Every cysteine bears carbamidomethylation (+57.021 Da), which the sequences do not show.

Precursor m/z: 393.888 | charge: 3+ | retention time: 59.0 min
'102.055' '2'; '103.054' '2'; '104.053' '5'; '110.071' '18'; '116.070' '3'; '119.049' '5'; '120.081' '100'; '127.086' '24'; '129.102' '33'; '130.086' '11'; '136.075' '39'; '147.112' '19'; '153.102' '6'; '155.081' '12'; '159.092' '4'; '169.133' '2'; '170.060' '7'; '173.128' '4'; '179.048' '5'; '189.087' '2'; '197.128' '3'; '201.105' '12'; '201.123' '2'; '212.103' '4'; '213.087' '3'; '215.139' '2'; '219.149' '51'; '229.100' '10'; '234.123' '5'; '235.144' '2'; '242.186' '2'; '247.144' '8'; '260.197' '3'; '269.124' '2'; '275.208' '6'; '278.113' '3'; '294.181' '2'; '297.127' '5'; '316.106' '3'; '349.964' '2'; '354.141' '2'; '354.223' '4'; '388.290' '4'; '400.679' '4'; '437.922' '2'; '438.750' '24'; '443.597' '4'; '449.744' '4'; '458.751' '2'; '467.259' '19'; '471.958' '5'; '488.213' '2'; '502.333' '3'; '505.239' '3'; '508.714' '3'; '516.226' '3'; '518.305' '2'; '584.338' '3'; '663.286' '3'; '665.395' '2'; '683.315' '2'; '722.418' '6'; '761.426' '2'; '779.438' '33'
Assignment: FVGPGGYNLKK
Estimated probability: 99%
Molecular formula: C56H86N14O14; Calculated mass: 1178.6448 Da; Share of listed intensity explained: 71%; Bond coverage: 9 of 10; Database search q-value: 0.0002; Species: Homo sapiens; Neutral mass: 1178.642 Da
Ions assigned:
y1 147.112
y2 275.208
y3 388.290
y4 502.333
y5 665.395
y6 722.418
y7 779.438
y8^2+ 438.750
y9^2+ 467.259
b2 247.144
y1-H2O 129.102
y1-NH3 130.086
y9-NH3^2+ 458.751
a2 219.149
int. GP-CO 127.086
int. GP 155.081
int. GPG 212.103
int. LK 242.186
int. GPGG 269.124
int. YN 278.113
imm. F 120.081
imm. Y 136.075

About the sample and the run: Sample source (organism): Homo sapiens. Sarkosyl-insoluble pellets dissolved in hexafluoroisopropanol, dried, reduced/alkylated in urea, digested with Lys-C then trypsin, desalted on C18/Poros R3 stage tips; label-free LC-MS/MS on Q Exactive Plus Orbitrap. The protease here was trypsin. The fragmentation method was HCD.